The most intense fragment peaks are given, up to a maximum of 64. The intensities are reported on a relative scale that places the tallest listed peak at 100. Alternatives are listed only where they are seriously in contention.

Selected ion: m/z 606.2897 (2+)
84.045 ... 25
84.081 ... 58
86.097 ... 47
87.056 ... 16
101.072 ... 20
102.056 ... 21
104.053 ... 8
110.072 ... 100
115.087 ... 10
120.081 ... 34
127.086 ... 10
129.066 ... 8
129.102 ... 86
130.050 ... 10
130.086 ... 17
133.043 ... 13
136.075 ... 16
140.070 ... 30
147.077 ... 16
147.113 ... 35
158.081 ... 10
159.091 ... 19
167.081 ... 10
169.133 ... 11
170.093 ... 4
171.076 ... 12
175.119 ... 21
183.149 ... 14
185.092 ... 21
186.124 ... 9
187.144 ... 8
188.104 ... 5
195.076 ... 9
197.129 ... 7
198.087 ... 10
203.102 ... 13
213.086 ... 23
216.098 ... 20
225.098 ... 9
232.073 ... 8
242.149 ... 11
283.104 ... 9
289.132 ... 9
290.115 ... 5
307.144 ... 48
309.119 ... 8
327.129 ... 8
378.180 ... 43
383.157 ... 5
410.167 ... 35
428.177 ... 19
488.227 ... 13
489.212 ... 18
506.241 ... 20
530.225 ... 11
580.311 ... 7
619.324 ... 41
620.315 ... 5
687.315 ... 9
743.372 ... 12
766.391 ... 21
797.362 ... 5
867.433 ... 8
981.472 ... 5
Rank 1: ETNTFLQAC[Carbamidomethyl]K
Confidence in the match: confident
Elemental formula: C51H82N14O18S | Precursor mass error: -0.3 ppm | Intensity explained: 56% | Backbone bonds with an ion: 8 of 9 | From protein: alpha-mannosidase (DPMN_035724, A0A9D4M9P2) | Protein positions: 698-707 | Precursor neutral mass: 1210.565 Da | Stretches of unproven order: E1-T2
Assigned peaks:
129.102: y_1-H2O+
84.081: K-NH3 immonium
307.144: y_2+
86.097: L/I immonium
378.180: y_3+
619.324: y_5+
147.113: y_1+
120.081: F immonium
84.045: E-H2O immonium
213.086: b_2-H2O+
766.391: y_6+
102.056: a_1+
506.241: y_4+
101.072: Q immonium
428.177: b_4-H2O+
489.212: y_4-NH3+
130.086: y_1-NH3+
87.056: N immonium
203.102: a_2+
488.227: y_4-H2O+
133.043: C(cam) immonium
289.132: y_2-H2O+
867.433: y_7+
327.129: b_3-H2O+
981.472: y_8+
290.115: y_2-NH3+

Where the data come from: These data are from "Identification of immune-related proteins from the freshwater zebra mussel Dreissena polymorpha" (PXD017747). Species: Dreissena polymorpha. Digestion enzyme: trypsin. What were the spectra measured on? Q Exactive HF.